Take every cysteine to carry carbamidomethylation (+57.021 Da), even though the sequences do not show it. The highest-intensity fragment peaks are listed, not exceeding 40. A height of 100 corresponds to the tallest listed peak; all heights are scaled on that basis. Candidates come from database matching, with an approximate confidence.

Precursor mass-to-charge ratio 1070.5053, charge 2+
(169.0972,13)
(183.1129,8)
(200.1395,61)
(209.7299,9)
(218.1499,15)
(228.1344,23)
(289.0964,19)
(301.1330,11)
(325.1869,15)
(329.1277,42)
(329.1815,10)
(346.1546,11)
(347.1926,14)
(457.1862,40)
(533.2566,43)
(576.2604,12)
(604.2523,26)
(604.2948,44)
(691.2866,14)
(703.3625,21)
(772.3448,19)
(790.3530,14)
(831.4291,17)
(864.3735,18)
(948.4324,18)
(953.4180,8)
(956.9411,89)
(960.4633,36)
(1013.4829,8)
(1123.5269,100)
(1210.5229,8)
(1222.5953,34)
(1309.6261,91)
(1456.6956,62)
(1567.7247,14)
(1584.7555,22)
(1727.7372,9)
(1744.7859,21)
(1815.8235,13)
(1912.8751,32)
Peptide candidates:
1. NLPACQFSVYEQVAGEEAK: 99%
Formula: C93H142N24O32S | Monoisotopic mass: 2138.9943 Da | Error: +0.8 ppm | Share of listed intensity explained: 87% | Protein match: Sll1775 protein (sll1775, P73619) | Protein positions: 75-93 | Precursor neutral mass: 2138.996 Da
Peaks accounted for: 169.0972 -> int PA, 200.1395 -> a2, 218.1499 -> y2, 228.1344 -> b2, 289.0964 -> int CQ, 325.1869 -> b3, 329.1277 -> int PAC, 329.1815 -> y3-H2O, 347.1926 -> y3, 457.1862 -> int PACQ, 533.2566 -> y5, 604.2523 -> int PACQF, 604.2948 -> y6, 691.2866 -> int PACQFS, 703.3625 -> y7, 948.4324 -> y17-NH3++, 956.9411 -> y17++, 960.4633 -> y9, 1013.4829 -> y18++, 1123.5269 -> y10, 1222.5953 -> y11, 1309.6261 -> y12, 1456.6956 -> y13, 1567.7247 -> y14-NH3, 1584.7555 -> y14, 1744.7859 -> y15, 1815.8235 -> y16, 1912.8751 -> y17

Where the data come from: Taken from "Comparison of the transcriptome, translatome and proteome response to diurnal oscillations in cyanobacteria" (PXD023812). The sample material stems from Synechocystis sp. PCC 6803 substr. GT-I. Conditions of this sample: strain: PCC 6803 substrain GT-I; material: cells; medium: BG-11; setting: turbidostat photobioreactor, artificial day-night light regime, 7% CO2. The protein sample was treated with trypsin for digestion. For these measurements the instrument was Q Exactive HF and fragmentation was done by HCD.